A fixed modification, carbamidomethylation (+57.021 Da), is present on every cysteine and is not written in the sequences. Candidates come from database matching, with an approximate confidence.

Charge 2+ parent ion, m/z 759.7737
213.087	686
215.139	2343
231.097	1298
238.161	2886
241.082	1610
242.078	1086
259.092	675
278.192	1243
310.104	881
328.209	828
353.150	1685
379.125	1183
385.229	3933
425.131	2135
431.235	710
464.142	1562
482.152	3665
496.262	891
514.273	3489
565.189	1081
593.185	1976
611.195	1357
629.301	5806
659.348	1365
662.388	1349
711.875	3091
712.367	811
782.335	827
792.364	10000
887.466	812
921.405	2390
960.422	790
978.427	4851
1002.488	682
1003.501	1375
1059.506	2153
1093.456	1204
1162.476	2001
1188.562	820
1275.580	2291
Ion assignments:
238.161  y2 +GR(+6.02)
385.229  y3 +F
514.273  y4 +E
629.301  y5 +D
792.364  y6 +Y
921.405  y7 +E
978.427  y8 +G
1093.456  y9 +D
259.092  b2 +EE
496.262  y4-H2O
960.422  y8-H2O
1162.476  y10-H3PO4
241.082  b2-H2O
231.097  a2
Candidates, best first:
- EES(+79.97)DGEYDEFGR(+6.02) (0.99)
Modifications: phosphorylation on S3 and a heavy SILAC label on R12
Formula: C53[13C]6H82N15O30P
Monoisotopic mass: 1517.5291 Da
Mass error: +2.5 ppm
Matched intensity: 52%
Source protein: Zinc finger Ran-binding domain-containing protein 2 (ZRANB2, O95218)
Observed mass: 1517.533 Da
Residues the ladder does not order: G11-R12

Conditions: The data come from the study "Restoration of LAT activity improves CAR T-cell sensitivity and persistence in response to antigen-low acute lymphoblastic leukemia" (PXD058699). Sample source (organism): Homo sapiens. The proteins were cleaved with trypsin. Recorded with HCD fragmentation (instrument: Q Exactive HF-X).